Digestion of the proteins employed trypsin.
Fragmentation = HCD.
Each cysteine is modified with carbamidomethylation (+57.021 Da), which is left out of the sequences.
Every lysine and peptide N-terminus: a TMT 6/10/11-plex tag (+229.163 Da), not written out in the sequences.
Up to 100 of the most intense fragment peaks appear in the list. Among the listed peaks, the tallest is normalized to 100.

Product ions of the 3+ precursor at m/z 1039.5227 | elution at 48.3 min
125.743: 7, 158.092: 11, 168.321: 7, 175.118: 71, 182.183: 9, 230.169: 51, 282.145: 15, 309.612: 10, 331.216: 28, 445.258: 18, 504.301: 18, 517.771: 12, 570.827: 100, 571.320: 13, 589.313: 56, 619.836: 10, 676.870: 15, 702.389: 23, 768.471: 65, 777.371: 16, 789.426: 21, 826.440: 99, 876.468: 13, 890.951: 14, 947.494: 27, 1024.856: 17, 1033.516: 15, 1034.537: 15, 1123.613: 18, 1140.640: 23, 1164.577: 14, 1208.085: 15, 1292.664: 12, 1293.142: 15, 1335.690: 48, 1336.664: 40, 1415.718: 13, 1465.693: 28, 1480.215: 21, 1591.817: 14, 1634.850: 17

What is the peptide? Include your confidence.
TNSGISSASGGSTEPTTPDSERPAQALLR
Confidence: secure

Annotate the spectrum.
158.092  y1-NH3
175.118  y1
230.169  tag ion
331.216  b1
445.258  b2
504.301  a3
570.827  y10++
589.313  b4
619.836  y11-NH3++
676.870  y12++
702.389  b5
768.471  y7
789.426  b6
826.440  y15++
876.468  b7
890.951  y16++
947.494  b8
1033.516  prec-H2O+++
1034.537  b9
1123.613  y10-NH3
1140.640  y10
1164.577  y23++
1208.085  y24++
1293.142  y26++
1335.690  y12-NH3
1336.664  b13
1465.693  b14
1634.850  y15-NH3

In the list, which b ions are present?
b1, b2, b4, b5, b6, b7, b8, b9, b13 and b14.